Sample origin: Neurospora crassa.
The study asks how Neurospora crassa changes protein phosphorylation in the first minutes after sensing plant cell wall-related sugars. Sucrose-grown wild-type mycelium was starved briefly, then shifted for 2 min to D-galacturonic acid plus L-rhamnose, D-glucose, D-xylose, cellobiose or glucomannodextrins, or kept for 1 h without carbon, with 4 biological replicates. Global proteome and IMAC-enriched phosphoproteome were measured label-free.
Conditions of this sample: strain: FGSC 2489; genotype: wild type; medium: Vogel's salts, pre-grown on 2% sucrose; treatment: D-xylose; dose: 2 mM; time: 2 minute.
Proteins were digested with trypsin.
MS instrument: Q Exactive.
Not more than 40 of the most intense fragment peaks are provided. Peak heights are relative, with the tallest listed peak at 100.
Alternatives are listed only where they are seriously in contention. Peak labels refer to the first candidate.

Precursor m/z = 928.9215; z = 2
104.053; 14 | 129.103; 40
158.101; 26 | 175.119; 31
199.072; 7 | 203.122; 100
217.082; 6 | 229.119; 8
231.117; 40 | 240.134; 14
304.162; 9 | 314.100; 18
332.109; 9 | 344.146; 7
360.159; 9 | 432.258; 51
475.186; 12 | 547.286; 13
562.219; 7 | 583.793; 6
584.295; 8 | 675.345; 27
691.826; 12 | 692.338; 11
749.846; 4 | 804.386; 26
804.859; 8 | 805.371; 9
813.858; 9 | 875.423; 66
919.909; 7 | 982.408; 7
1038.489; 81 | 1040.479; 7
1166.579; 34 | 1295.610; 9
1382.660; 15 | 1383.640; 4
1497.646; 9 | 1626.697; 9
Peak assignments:
* 175.119 = y1 +R
* 304.162 = y2 +E
* 432.258 = y3 +K
* 547.286 = y4 +D
* 675.345 = y5 +Q
* 804.386 = y6 +E
* 875.423 = y7 +A
* 1038.489 = y8 +Y
* 1166.579 = y9 +K
* 583.793 = y9^2
* 1295.610 = y10 +E
* 1382.660 = y11 +S
* 691.826 = y11^2
* 813.858 = y13^2 +ED
* 231.117 = b2 +MV
* 360.159 = b3 +E
* 475.186 = b4 +D
* 562.219 = b5 +S
* 982.408 = b8 +EKY
* 804.859 = y13-18^2
* 203.122 = a2
* 919.909 = precursor-18^2
* 199.072 = int(SE-18)
* 217.082 = int(SE)
* 229.119 = int(VE)
* 314.100 = int(EDS-18)
* 332.109 = int(EDS)
* 344.146 = int(VED)
* 104.053 = immonium M
* 584.295 = y9^2 13C
Ranking:
#1 MVEDSEKYAEQDKER (almost certain, 99%)
Theoretical neutral mass: 1855.8258 Da | Error: +1.4 ppm | Bonds covered: 13 of 14 | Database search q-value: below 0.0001 | From protein: Iron-sulfur cluster biogenesis chaperone, mitochondrial (hsp70-5, Q7RVX2) | Species: Neurospora crassa | Precursor neutral mass: 1855.828 Da | Residues whose order the peaks leave open: M1-V2